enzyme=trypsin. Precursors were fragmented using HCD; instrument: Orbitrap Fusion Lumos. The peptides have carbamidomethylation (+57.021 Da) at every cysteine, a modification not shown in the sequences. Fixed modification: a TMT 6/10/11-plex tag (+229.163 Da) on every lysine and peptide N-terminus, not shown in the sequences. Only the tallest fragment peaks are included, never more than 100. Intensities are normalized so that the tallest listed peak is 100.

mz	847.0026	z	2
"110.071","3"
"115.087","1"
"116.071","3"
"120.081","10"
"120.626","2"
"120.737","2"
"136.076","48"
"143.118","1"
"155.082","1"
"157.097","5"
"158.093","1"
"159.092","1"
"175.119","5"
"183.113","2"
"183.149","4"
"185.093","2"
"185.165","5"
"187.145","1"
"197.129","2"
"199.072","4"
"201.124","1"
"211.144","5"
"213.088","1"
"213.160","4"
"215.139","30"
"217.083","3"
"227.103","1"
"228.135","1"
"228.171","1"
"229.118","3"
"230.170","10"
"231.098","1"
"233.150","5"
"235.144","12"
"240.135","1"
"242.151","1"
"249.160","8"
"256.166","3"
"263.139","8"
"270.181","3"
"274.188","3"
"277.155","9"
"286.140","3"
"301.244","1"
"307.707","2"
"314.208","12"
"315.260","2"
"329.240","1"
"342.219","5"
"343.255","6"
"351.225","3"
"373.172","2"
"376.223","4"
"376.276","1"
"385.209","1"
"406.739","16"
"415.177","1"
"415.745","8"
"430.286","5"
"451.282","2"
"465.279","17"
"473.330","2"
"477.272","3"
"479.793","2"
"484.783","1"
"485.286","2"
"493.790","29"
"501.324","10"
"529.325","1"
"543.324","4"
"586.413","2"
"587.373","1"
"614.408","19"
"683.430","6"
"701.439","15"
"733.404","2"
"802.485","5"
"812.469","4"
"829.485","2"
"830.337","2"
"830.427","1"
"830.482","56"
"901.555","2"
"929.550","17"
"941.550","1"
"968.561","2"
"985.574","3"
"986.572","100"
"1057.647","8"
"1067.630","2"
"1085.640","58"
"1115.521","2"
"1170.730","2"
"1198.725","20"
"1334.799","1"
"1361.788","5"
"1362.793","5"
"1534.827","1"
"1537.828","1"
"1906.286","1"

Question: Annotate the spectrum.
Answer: 136.076 [imm Y], 157.097 [int(VG)], 183.113 [int(LS-H2O)], 185.165 [int(VI-CO)], 199.072 [int(SE-H2O)], 201.124 [int(LS)], 213.160 [int(VI)], 215.139 [y_2-H2O], 217.083 [int(SE)], 229.118 [int(EV)], 230.170 [cleaved tag], 233.150 [y_2], 235.144 [int(YV-CO)], 249.160 [int(IY-CO)], 256.166 [int(VGV)], 263.139 [int(YV)], 270.181 [int(GVI)], 277.155 [int(IY)], 286.140 [int(EVG)], 314.208 [y_3-H2O], 315.260 [a_1], 343.255 [b_1], 373.172 [int(SEVG)], 376.223 [int(VIY)], 385.209 [int(EVGV)], 430.286 [b_2], 473.330 [a_3], 477.272 [y_4-H2O], 501.324 [b_3], 586.413 [a_4], 614.408 [b_4], 683.430 [b_5-H2O], 701.439 [b_5], 802.485 [a_6], 812.469 [b_6-H2O], 830.482 [b_6], 901.555 [a_7], 929.550 [b_7], 968.561 [b_8-H2O], 986.572 [b_8], 1057.647 [a_9], 1067.630 [b_9-H2O], 1085.640 [b_9], 1170.730 [a_10], 1198.725 [b_10], 1361.788 [b_11], 1362.793 [b_11 M+1]

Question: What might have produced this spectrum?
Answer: LSALSEVGVIYVLT
Posterior probability: 0.99

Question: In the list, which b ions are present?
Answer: b1, b2, b3, b4, b5, b6, b7, b8, b9, b10 and b11.